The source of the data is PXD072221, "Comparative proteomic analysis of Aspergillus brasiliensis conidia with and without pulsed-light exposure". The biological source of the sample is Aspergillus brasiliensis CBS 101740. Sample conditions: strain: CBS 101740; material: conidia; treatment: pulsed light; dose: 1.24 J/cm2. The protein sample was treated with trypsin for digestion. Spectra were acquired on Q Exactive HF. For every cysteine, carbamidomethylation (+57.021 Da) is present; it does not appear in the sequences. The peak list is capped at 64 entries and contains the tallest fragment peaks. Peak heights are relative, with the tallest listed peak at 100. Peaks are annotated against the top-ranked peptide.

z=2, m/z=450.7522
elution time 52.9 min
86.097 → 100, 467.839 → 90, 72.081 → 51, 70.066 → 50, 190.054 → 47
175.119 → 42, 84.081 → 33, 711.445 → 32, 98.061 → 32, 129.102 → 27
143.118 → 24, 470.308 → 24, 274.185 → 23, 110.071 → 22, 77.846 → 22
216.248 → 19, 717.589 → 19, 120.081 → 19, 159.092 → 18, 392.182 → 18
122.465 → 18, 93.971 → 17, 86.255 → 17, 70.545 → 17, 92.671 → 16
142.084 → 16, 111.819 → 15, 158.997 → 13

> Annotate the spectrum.
y1 175.119 | y2 274.185 | y4 470.308 | y6 711.445 | b1 190.054 | P immonium 70.066 | V immonium 72.081 | L/I immonium 86.097

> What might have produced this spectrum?
(+42.01)-M(+15.99)LQVPVR [98%]

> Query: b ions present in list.
b1.

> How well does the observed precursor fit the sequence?
Theory gives m/z 450.7522; the error is then 0.0 ppm.

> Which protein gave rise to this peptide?
Mannose-1-phosphate guanyltransferase (ASPBRDRAFT_244258, A0A1L9V148), residues 1 to 7.

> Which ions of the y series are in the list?
y1, y2, y4 and y6.